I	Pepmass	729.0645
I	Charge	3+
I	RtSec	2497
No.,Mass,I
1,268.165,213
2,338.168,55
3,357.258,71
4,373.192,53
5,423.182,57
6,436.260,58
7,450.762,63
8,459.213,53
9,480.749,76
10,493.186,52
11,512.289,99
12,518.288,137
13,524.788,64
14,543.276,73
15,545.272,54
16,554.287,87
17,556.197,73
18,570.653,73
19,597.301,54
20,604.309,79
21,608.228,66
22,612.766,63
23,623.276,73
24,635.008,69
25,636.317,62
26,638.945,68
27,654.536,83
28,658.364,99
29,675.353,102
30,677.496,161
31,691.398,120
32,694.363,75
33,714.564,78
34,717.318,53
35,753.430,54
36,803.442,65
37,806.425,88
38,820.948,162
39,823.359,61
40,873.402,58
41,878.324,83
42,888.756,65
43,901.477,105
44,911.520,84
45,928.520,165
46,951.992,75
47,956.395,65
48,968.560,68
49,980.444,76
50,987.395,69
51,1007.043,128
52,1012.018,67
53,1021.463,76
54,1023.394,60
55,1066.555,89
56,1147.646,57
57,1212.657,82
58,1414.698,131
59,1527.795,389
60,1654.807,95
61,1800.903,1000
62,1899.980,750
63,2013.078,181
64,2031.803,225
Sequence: ATLKSLNNQIETLLTPEGSR
Confidence: outside chance, 15%
Runners-up: VFAVSHGRESKPLTAQQTTK (outside chance, 15%); none of these (favoured, 70%)
The evidence is split between these peptides.
Observed mass: 2184.172 Da
Fragment ions for the leading candidate:
1899.980 y17
268.165 b3-18
2013.078 y18
820.948 b15^2
1007.043 y18^2
1212.657 b11
543.276 y10-17^2
545.272 y5

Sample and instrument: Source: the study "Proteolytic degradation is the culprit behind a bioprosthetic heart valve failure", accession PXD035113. Material from Homo sapiens was analysed. Enzymatic digestion was performed using trypsin. Instrument: maXis.